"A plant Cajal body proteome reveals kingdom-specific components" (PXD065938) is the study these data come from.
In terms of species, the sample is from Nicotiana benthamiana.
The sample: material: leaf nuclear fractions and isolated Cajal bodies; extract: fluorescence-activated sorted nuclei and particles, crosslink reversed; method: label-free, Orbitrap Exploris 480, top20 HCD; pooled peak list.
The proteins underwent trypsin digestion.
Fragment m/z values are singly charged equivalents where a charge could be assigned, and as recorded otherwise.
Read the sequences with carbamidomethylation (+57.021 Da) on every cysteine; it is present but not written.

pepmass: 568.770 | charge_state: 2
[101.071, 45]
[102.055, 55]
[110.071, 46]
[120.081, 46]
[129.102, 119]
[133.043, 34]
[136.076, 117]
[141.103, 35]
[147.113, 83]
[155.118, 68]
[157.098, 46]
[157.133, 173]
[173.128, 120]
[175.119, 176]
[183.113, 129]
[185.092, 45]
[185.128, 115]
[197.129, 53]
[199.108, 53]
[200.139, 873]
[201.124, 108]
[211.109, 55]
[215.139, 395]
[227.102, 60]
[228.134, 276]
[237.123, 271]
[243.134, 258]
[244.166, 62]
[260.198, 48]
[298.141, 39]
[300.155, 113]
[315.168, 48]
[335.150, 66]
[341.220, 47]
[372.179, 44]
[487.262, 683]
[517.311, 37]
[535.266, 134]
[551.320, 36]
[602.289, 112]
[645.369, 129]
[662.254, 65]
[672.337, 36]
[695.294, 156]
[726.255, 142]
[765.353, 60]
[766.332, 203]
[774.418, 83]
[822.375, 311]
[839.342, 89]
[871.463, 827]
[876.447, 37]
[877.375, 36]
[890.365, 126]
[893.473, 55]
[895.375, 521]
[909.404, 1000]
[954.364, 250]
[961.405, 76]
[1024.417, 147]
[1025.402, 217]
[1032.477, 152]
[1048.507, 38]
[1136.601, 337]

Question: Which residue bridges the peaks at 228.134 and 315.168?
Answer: Between the peaks lies a gap of 87.034, matching serine (S), for which the residue mass is 87.032.

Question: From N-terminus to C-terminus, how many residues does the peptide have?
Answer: 10 residues.

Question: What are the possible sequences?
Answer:
- NLSGYDPNTR (99%)

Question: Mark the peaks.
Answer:
  136.076 imm. Y
  175.119 y1
  200.139 a2
  211.109 b2-NH3
  228.134 b2
  298.141 b3-NH3
  315.168 b3
  487.262 y4
  602.289 y5
  765.353 y6
  822.375 y7
  909.404 y8

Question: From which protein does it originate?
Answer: 5'-3' exoribonuclease 3-like (LOC104231803, A0A1U7X9N4, Nicotiana sylvestris), residues 217 to 226; it is shared, with other genes numbering 2.

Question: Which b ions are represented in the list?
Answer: b2 and b3.